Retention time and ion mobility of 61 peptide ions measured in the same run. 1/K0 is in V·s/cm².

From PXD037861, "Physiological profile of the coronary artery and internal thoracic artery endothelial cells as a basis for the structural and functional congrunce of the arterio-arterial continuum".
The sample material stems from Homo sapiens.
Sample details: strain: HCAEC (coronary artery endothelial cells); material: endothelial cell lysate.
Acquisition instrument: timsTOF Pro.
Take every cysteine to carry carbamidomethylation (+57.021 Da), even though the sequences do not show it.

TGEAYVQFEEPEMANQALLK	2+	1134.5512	31.7	1.265
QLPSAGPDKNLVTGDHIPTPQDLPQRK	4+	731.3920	23.0	0.957
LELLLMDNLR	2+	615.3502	36.0	0.975
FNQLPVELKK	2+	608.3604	19.1	0.959
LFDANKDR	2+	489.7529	8.7	0.862
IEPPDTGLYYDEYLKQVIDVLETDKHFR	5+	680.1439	44.8	0.929
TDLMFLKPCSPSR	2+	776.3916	23.9	1.076
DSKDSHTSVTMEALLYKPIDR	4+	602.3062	26.0	0.950
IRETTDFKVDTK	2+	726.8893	11.6	1.026
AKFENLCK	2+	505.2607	9.6	0.865
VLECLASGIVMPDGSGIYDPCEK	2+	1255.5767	34.9	1.275
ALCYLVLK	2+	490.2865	25.9	0.863
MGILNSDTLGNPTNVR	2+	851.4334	26.0	1.118
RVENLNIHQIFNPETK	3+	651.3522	23.3	0.909
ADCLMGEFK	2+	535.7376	20.9	0.871
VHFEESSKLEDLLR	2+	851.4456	26.3	1.175
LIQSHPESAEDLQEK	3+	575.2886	12.0	0.858
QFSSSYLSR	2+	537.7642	16.1	0.892
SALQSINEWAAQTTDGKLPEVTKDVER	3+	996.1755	32.8	1.126
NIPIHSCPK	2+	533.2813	9.1	0.904
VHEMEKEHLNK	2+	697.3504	6.5	0.998
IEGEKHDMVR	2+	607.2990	11.9	0.955
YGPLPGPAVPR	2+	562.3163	21.2	0.890
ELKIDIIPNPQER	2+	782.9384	26.2	1.062
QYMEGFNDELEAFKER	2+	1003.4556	29.3	1.195
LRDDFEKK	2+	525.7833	7.6	0.902
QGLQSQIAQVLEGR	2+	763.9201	33.8	1.047
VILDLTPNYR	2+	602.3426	26.1	0.960
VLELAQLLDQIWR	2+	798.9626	47.1	1.083
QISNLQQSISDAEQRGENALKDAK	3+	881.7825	30.6	1.091
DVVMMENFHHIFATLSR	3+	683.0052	38.2	0.927
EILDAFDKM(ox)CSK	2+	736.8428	19.5	1.046
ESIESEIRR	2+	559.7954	12.5	0.904
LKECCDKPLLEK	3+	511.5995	10.3	0.866
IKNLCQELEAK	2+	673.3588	16.2	1.027
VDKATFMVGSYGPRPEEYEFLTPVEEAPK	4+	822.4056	33.1	1.056
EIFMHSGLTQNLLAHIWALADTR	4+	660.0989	46.5	0.898
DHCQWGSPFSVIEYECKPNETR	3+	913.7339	29.5	1.044
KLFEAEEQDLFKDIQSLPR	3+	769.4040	36.6	1.049
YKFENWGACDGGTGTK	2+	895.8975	18.1	1.100
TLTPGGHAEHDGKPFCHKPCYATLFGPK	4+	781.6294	18.1	1.027
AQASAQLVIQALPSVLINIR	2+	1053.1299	46.4	1.260
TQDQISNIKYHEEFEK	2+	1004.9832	16.1	1.162
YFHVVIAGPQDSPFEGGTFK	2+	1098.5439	31.7	1.250
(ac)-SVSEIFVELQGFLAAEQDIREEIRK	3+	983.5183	47.3	1.117
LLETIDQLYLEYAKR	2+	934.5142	36.9	1.235
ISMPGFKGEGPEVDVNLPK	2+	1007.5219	29.2	1.197
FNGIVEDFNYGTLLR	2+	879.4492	37.3	1.129
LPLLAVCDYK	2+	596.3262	28.1	0.941
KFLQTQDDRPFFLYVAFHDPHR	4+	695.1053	31.9	0.962
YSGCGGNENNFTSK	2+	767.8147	9.8	1.014
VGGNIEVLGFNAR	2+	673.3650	27.2	0.993
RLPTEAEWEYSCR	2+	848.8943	19.5	1.085
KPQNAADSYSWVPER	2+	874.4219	18.4	1.096
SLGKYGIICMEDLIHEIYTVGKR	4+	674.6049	42.6	0.925
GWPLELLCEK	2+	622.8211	35.8	0.932
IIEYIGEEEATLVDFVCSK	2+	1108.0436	42.3	1.261
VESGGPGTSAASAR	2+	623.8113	7.5	0.931
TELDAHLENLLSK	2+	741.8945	27.4	1.104
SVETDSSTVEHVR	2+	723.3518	10.2	1.033
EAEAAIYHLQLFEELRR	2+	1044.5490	32.8	1.275